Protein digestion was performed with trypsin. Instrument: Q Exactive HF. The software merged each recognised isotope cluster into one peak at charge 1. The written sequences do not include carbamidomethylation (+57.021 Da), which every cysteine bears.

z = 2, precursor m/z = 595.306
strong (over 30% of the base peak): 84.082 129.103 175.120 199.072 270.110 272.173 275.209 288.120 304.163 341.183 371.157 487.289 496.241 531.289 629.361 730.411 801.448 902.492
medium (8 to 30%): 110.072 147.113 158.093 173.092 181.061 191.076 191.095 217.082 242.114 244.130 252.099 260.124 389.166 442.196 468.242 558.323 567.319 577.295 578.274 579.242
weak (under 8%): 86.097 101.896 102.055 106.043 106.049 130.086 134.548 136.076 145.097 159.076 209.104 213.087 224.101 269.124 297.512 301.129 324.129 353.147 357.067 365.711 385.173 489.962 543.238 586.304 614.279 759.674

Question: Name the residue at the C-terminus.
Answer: Lysine (K).

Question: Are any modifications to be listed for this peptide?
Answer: Yes, it is modified: acetylation on the N-terminus.

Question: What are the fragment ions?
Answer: 730.411 (y7), 487.289 (y4), 902.492 (y9), 801.448 (y8), 129.103 (y1-H2O), 371.157 (b4-H2O), 288.120 (b3), 199.072 (b2-H2O), 270.110 (b3-H2O), 84.082 (imm(K-NH3)), 275.209 (y2), 341.183 (internal PDK), 629.361 (y6), 442.196 (b5-H2O), 558.323 (y5), 389.166 (b4), 147.113 (y1), 260.124 (a3), 173.092 (internal AT), 244.130 (internal DK), 217.082 (b2), 586.304 (prec-H2O++), 130.086 (y1-NH3), 102.055 (a1), 159.076 (internal SA), 213.087 (internal PD), 145.097 (internal AT-CO), 614.279 (b7-H2O), 543.238 (b6-H2O), 365.711 (y7++)

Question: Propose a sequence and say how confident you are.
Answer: [+42.0106]-SSATATAAPDKK - 99%

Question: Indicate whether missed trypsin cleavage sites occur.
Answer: 1; cleavage was missed after K11.

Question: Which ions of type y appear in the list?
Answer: y1, y2, y4, y5, y6, y7, y8 and y9.